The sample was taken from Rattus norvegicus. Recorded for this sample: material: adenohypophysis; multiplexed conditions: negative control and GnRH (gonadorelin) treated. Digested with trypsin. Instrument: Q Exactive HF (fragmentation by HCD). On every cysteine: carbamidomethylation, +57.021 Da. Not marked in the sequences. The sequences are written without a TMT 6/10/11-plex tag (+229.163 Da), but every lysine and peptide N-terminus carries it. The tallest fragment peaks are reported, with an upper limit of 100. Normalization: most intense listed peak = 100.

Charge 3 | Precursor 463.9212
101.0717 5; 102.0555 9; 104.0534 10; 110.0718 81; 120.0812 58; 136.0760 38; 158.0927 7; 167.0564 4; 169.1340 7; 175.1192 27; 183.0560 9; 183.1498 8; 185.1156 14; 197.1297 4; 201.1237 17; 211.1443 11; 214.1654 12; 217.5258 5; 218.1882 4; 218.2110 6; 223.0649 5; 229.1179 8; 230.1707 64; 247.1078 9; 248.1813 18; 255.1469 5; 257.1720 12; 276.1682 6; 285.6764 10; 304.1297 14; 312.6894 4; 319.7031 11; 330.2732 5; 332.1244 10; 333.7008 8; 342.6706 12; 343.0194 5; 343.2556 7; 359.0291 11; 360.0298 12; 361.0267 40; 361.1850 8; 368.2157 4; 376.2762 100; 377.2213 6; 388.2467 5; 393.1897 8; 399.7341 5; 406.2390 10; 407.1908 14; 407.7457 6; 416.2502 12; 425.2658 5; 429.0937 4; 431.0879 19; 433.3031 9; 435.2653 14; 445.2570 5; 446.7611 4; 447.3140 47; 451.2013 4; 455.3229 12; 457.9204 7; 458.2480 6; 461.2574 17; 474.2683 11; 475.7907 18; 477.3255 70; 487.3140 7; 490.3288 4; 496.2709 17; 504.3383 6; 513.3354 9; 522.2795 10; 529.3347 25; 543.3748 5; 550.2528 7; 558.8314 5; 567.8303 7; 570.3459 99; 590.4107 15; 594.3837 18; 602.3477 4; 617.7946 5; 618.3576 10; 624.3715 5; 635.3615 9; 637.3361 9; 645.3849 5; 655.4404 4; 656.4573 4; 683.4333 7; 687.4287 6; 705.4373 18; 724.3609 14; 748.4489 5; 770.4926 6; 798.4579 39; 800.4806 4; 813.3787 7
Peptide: WIHSYIGER - 0.99
PTMs: only the fixed ones | Error: +1.0 ppm | Backbone bonds with an ion: 7 of 8 | Protein match: Vitamin K-dependent protein C (Proc, P31394) | Location: 444-452
Assigned peaks:
102.0555  imm E
110.0718  imm H
136.0760  imm Y
158.0927  y1-NH3
175.1192  y1
230.1707  intact tag
333.7008  b3(2+)
361.1850  y3
368.2157  b4-H2O(2+)
377.2213  b4(2+)
416.2502  b1
457.9204  prec-H2O(3+)
458.2480  prec-NH3(3+)
474.2683  y4
529.3347  b2
637.3361  y5
724.3609  y6